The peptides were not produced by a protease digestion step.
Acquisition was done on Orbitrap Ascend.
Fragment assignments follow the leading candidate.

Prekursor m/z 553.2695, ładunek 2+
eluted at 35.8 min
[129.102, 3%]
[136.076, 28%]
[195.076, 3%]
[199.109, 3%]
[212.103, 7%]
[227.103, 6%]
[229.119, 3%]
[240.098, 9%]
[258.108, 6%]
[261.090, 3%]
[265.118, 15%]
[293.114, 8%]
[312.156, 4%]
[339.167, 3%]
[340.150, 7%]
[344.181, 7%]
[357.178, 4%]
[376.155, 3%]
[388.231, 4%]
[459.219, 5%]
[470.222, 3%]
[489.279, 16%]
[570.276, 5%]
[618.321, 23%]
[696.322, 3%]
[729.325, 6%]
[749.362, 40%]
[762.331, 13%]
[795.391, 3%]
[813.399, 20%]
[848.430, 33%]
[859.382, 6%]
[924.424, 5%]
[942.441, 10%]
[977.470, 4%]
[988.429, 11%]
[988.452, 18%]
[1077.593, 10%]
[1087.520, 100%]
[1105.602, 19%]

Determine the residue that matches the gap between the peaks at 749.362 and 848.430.
The residue mass of valine (V) is 99.068, which matches the gap of 99.068.

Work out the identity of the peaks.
{"388.231": "y3 +NRV", "489.279": "y4 +T", "618.321": "y5 +E", "749.362": "y6 +M", "848.430": "y7 +V", "977.470": "y8 +E", "258.108": "b2 +QE", "357.178": "b3 +V", "988.452": "b8", "240.098": "b2-H2O", "339.167": "b3-H2O", "340.150": "b3-NH3"}

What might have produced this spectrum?
QEVMETNRV (near certain, 99%)
Likely also present: YEDKPEPEV, charge 2, m/z 553.26; its peaks: b2 293.114, y3 344.181, y5 570.276, b6 762.331, y7 813.399, b7 859.382, y8 942.441, b8 988.429